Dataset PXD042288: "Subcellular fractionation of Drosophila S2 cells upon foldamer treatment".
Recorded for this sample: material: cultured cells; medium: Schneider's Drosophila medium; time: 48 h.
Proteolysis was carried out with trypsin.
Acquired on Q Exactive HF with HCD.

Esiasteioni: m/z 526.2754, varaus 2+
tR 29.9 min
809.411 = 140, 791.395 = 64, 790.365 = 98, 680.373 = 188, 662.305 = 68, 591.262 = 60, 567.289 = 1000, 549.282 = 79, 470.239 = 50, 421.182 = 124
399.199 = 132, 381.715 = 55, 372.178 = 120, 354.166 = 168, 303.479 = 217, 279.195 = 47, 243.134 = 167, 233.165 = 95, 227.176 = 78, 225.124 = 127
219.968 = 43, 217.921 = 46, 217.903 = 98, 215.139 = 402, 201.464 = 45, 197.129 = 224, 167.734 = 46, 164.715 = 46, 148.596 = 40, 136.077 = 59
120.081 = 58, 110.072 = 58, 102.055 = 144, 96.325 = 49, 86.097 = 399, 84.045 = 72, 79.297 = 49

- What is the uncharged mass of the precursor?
  1050.536 Da, calculated as (m/z − 1.00728) × 2.

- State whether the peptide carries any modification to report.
  No modifications to list.

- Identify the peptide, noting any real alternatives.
  1. ELEIPAHDK (99%)

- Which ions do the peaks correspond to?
  84.045 → E-H2O immonium
86.097 → L/I immonium
102.055 → a1
110.072 → H immonium
215.139 → a2
225.124 → b2-H2O
243.134 → b2
354.166 → b3-H2O
372.178 → b3
399.199 → y3
421.182 → internal-PAHD
470.239 → y4
549.282 → y5-H2O
567.289 → y5
680.373 → y6
809.411 → y7

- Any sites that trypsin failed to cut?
  Zero.

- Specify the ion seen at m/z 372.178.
  The peak at m/z 372.178 is assigned to b3, which represents the first 3 residues (ELE), charge 1+.

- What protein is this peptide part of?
  S-methyl-5'-thioadenosine phosphorylase (Mtap, Q9V813), residues 164 to 172.

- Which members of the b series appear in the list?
  b2 and b3.